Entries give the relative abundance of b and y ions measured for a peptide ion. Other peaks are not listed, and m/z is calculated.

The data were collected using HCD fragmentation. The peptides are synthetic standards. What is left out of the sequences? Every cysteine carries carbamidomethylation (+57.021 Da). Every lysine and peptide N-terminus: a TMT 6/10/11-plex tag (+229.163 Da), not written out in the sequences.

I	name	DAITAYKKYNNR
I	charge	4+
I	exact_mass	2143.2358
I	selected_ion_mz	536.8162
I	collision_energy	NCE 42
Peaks
m/z:416.234 intensity:1.00 ann:b2
m/z:345.197 intensity:0.66 ann:b1
m/z:529.318 intensity:0.58 ann:b3
m/z:630.366 intensity:0.51 ann:b4
m/z:175.119 intensity:0.49 ann:y1
m/z:289.162 intensity:0.49 ann:y2
m/z:701.403 intensity:0.39 ann:b5
m/z:808.470 intensity:0.39 ann:y9²⁺
m/z:657.382 intensity:0.35 ann:b11³⁺
m/z:600.689 intensity:0.26 ann:y11³⁺
m/z:566.268 intensity:0.17 ann:y4
m/z:611.366 intensity:0.16 ann:b7²⁺
m/z:619.368 intensity:0.14 ann:b10³⁺
m/z:757.946 intensity:0.14 ann:y8²⁺
m/z:526.999 intensity:0.13 ann:b8³⁺
m/z:462.267 intensity:0.12 ann:y5²⁺
m/z:722.427 intensity:0.10 ann:y7²⁺
m/z:923.526 intensity:0.10 ann:y5
m/z:403.205 intensity:0.09 ann:y3

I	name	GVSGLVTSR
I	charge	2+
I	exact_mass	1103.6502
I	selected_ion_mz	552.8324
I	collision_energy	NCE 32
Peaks
m/z:643.398 intensity:1.00 ann:b5
m/z:742.466 intensity:0.83 ann:b6
m/z:175.119 intensity:0.44 ann:y1
m/z:719.405 intensity:0.39 ann:y7
m/z:843.514 intensity:0.37 ann:b7
m/z:530.314 intensity:0.35 ann:b4
m/z:930.546 intensity:0.26 ann:b8
m/z:386.260 intensity:0.19 ann:b2
m/z:287.192 intensity:0.14 ann:b1
m/z:818.473 intensity:0.13 ann:y8
m/z:632.373 intensity:0.12 ann:y6
m/z:473.292 intensity:0.10 ann:b3
m/z:262.151 intensity:0.06 ann:y2
m/z:462.267 intensity:0.06 ann:y4
m/z:363.199 intensity:0.05 ann:y3
m/z:575.351 intensity:0.02 ann:y5

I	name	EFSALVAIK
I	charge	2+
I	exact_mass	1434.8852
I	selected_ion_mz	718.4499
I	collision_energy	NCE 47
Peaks
m/z:359.213 intensity:1.00 ann:b1
m/z:664.350 intensity:1.00 ann:b4
m/z:376.276 intensity:0.87 ann:y1
m/z:593.313 intensity:0.72 ann:b3
m/z:777.434 intensity:0.64 ann:b5
m/z:506.281 intensity:0.39 ann:b2
m/z:560.397 intensity:0.38 ann:y3
m/z:489.360 intensity:0.34 ann:y2
m/z:876.503 intensity:0.24 ann:b6
m/z:659.465 intensity:0.16 ann:y4
m/z:947.540 intensity:0.10 ann:b7
m/z:772.549 intensity:0.04 ann:y5
m/z:843.586 intensity:0.02 ann:y6
m/z:930.619 intensity:0.01 ann:y7
m/z:1060.624 intensity:0.01 ann:b8

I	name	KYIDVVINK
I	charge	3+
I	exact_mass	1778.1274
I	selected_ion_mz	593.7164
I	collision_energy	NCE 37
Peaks
m/z:489.805 intensity:1.00 ann:b4²⁺
m/z:490.319 intensity:0.64 ann:y2
m/z:539.339 intensity:0.33 ann:b5²⁺
m/z:588.873 intensity:0.32 ann:b6²⁺
m/z:603.403 intensity:0.28 ann:y3
m/z:702.471 intensity:0.14 ann:y4
m/z:801.540 intensity:0.14 ann:y5
m/z:376.276 intensity:0.13 ann:y1
m/z:375.749 intensity:0.12 ann:b2²⁺
m/z:432.291 intensity:0.08 ann:b3²⁺
m/z:916.567 intensity:0.08 ann:y6
m/z:645.415 intensity:0.07 ann:b7²⁺
m/z:978.602 intensity:0.07 ann:b4
m/z:294.218 intensity:0.05 ann:b1²⁺
m/z:1077.671 intensity:0.04 ann:b5
m/z:1176.739 intensity:0.04 ann:b6
m/z:587.428 intensity:0.02 ann:b1
m/z:1029.651 intensity:0.02 ann:y7
m/z:1192.714 intensity:0.02 ann:y8
m/z:1289.823 intensity:0.01 ann:b7

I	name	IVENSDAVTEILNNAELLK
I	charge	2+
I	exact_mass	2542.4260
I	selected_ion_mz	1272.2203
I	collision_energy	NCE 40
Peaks
m/z:887.467 intensity:1.00 ann:b6
m/z:343.254 intensity:0.84 ann:b1
m/z:376.276 intensity:0.82 ann:y1
m/z:958.504 intensity:0.64 ann:b7
m/z:1057.573 intensity:0.53 ann:b8
m/z:442.323 intensity:0.48 ann:b2
m/z:571.365 intensity:0.44 ann:b3
m/z:489.360 intensity:0.42 ann:y2
m/z:602.444 intensity:0.42 ann:y3
m/z:1287.663 intensity:0.39 ann:b10
m/z:685.408 intensity:0.24 ann:b4
m/z:1030.609 intensity:0.22 ann:y7
m/z:1143.693 intensity:0.22 ann:y8
m/z:731.486 intensity:0.19 ann:y4
m/z:802.524 intensity:0.19 ann:y5
m/z:1158.620 intensity:0.19 ann:b9
m/z:1400.747 intensity:0.19 ann:b11
m/z:916.567 intensity:0.18 ann:y6
m/z:772.440 intensity:0.12 ann:b5
m/z:1486.868 intensity:0.11 ann:y11
m/z:1256.778 intensity:0.10 ann:y9
m/z:1385.820 intensity:0.06 ann:y10
m/z:1513.831 intensity:0.05 ann:b12
m/z:1656.973 intensity:0.05 ann:y13
m/z:1741.917 intensity:0.03 ann:b14
m/z:1585.936 intensity:0.02 ann:y12

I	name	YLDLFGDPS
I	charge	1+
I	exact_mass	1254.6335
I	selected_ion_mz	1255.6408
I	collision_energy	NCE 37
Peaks
m/z:621.345 intensity:1.00 ann:b3
m/z:393.234 intensity:0.27 ann:b1
m/z:734.429 intensity:0.17 ann:b4
m/z:506.318 intensity:0.12 ann:b2
m/z:1053.545 intensity:0.11 ann:b7
m/z:881.497 intensity:0.06 ann:b5
m/z:203.103 intensity:0.03 ann:y2
m/z:938.518 intensity:0.03 ann:b6

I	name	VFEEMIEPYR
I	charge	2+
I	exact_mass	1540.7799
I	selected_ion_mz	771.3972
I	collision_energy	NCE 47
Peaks
m/z:734.392 intensity:1.00 ann:b4
m/z:175.119 intensity:0.82 ann:y1
m/z:329.239 intensity:0.56 ann:b1
m/z:435.235 intensity:0.56 ann:y3
m/z:605.350 intensity:0.55 ann:b3
m/z:476.307 intensity:0.28 ann:b2
m/z:865.433 intensity:0.25 ann:b5
m/z:808.402 intensity:0.07 ann:y6
m/z:338.182 intensity:0.06 ann:y2
m/z:564.278 intensity:0.04 ann:y4
m/z:937.445 intensity:0.04 ann:y7
m/z:677.362 intensity:0.03 ann:y5
m/z:978.517 intensity:0.03 ann:b6
m/z:1213.556 intensity:0.03 ann:y9
m/z:1066.487 intensity:0.02 ann:y8
m/z:1367.675 intensity:0.01 ann:b9

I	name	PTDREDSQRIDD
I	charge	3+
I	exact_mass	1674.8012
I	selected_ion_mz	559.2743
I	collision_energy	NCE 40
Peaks
m/z:472.238 intensity:1.00 ann:b6²⁺
m/z:733.348 intensity:0.64 ann:y6
m/z:543.298 intensity:0.48 ann:b3
m/z:567.263 intensity:0.45 ann:y9²⁺
m/z:579.783 intensity:0.34 ann:b8²⁺
m/z:249.072 intensity:0.23 ann:y2
m/z:134.045 intensity:0.22 ann:y1
m/z:848.374 intensity:0.22 ann:y7
m/z:350.203 intensity:0.21 ann:b4²⁺
m/z:428.271 intensity:0.20 ann:b2
m/z:977.417 intensity:0.19 ann:y8
m/z:515.754 intensity:0.17 ann:b7²⁺

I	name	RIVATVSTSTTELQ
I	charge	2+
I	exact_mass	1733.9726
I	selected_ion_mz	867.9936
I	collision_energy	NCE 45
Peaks
m/z:147.076 intensity:1.00 ann:y1
m/z:386.271 intensity:0.52 ann:b1
m/z:478.808 intensity:0.47 ann:b7²⁺
m/z:770.509 intensity:0.35 ann:b5
m/z:260.160 intensity:0.26 ann:y2
m/z:869.577 intensity:0.23 ann:b6
m/z:956.609 intensity:0.23 ann:b7
m/z:529.332 intensity:0.22 ann:b8²⁺
m/z:669.461 intensity:0.20 ann:b4
m/z:499.355 intensity:0.19 ann:b2
m/z:598.424 intensity:0.16 ann:b3
m/z:572.848 intensity:0.09 ann:b9²⁺

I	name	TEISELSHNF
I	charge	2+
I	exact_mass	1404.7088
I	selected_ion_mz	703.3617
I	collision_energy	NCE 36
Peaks
m/z:789.419 intensity:1.00 ann:b5
m/z:989.535 intensity:0.71 ann:b7
m/z:902.503 intensity:0.68 ann:b6
m/z:460.260 intensity:0.30 ann:b2
m/z:660.377 intensity:0.30 ann:b4
m/z:573.345 intensity:0.25 ann:b3
m/z:166.086 intensity:0.19 ann:y1
m/z:331.218 intensity:0.13 ann:b1
m/z:620.822 intensity:0.13 ann:b9²⁺
m/z:417.188 intensity:0.11 ann:y3
m/z:563.801 intensity:0.09 ann:b8²⁺
m/z:280.129 intensity:0.06 ann:y2

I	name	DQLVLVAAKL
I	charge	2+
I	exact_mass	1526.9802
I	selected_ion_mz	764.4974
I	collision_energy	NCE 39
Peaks
m/z:685.408 intensity:1.00 ann:b4
m/z:586.340 intensity:0.84 ann:b3
m/z:473.256 intensity:0.82 ann:b2
m/z:345.197 intensity:0.81 ann:b1
m/z:798.492 intensity:0.78 ann:b5
m/z:631.434 intensity:0.59 ann:y4
m/z:897.561 intensity:0.44 ann:b6
m/z:730.502 intensity:0.42 ann:y5
m/z:843.586 intensity:0.39 ann:y6
m/z:560.397 intensity:0.36 ann:y3
m/z:489.360 intensity:0.34 ann:y2
m/z:942.655 intensity:0.25 ann:y7
m/z:968.598 intensity:0.23 ann:b7
m/z:698.950 intensity:0.18 ann:b9²⁺
m/z:1039.635 intensity:0.10 ann:b8
m/z:1055.739 intensity:0.09 ann:y8
m/z:1183.798 intensity:0.07 ann:y9